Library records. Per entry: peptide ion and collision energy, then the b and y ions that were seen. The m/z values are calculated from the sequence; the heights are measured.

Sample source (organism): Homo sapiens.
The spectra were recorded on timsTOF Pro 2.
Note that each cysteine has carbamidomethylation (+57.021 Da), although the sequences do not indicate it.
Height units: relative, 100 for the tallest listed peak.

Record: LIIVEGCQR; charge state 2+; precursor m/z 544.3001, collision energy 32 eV
227.175 21 <b2>
340.259 22 <b3>
463.208 21 <y3>
520.230 40 <y4>
568.370 16 <b5>
649.272 53 <y5>
748.341 100 <y6>
861.425 36 <y7>
974.509 15 <y8>

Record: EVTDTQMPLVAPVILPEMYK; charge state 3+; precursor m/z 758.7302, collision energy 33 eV
545.304 98 <y9++>
580.823 90 <y10++>
667.312 71 <y5>
780.396 57 <y6>
805.340 54 <b7>
864.975 81 <y15++>
893.480 63 <y7>
992.549 100 <y8>
1015.477 85 <b9>
1089.601 37 <y9>
1114.545 56 <b10>
1160.638 82 <y10>

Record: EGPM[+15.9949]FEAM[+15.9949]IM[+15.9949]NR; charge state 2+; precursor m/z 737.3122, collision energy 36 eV
289.162 65 <y2>
431.159 22 <b4>
436.197 93 <y3>
549.281 41 <y4>
578.228 48 <b5>
696.317 97 <y5>
707.271 33 <b6>
767.354 89 <y6>
778.308 29 <b7>
896.396 100 <y7>
1038.427 32 <b9>
1043.465 92 <y8>
1190.500 35 <y9>

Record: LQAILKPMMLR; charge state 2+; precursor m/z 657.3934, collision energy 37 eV
242.150 44 <b2>
313.187 52 <b3>
426.271 28 <b4>
539.355 39 <b5>
550.284 53 <y4>
647.337 100 <y5>
667.450 28 <b6>
775.432 83 <y6>
888.516 54 <y7>
1001.600 47 <y8>
1072.637 37 <y9>

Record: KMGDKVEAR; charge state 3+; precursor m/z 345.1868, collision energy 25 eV
330.181 47 <b6++>
375.199 100 <y3>
387.709 72 <y7++>
432.191 44 <b4>
474.267 43 <y4>
560.286 40 <b5>
602.362 41 <y5>
717.389 12 <y6>
774.410 31 <y7>